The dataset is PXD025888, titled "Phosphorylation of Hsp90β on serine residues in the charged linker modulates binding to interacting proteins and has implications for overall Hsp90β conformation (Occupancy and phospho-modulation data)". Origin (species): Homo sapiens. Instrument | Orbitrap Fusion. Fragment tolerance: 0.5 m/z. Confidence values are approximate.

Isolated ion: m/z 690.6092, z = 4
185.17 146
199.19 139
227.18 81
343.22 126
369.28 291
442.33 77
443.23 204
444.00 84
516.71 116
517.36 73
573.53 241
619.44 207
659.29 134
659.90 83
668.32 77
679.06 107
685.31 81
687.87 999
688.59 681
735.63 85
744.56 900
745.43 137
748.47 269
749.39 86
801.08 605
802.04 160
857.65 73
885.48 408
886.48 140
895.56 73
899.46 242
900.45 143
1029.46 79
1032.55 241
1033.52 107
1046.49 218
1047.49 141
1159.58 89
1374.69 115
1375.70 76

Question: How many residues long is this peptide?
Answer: Number of residues: 24.

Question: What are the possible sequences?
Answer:
  LAQENEVDFILLGGDLFHENK(+8.01)PSR(+10.01) [0.99]

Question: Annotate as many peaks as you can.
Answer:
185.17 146 y1 or b2
199.19 139 ?
227.18 81 ?
343.22 126 b6^2
369.28 291 y3
442.33 77 b4
443.23 204 y7^2
444.00 84 ?
516.71 116 y8^2
517.36 73 ?
573.53 241 y9^2
619.44 207 y5
659.29 134 ?
659.90 83 ?
668.32 77 b6-17
679.06 107 y12-18^2
685.31 81 b6
687.87 999 y12^2
688.59 681 ?
735.63 85 y19^3 or y13-18^2
744.56 900 y13^2
745.43 137 ?
748.47 269 y6
749.39 86 y6 M+1
801.08 605 y14^2
802.04 160 ?
857.65 73 y15^2
885.48 408 y7
886.48 140 y7 M+1
895.56 73 ?
899.46 242 b8
900.45 143 b8 M+1
1029.46 79 b9-17
1032.55 241 y8
1033.52 107 y8 M+1
1046.49 218 b9
1047.49 141 b9 M+1
1159.58 89 b10
1374.69 115 y12
1375.70 76 y12 M+1

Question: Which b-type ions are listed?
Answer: b4, b6, b8, b9 and b10.

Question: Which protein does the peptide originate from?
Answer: Double-strand break repair protein MRE11 (MRE11, P49959), residues 46 to 69.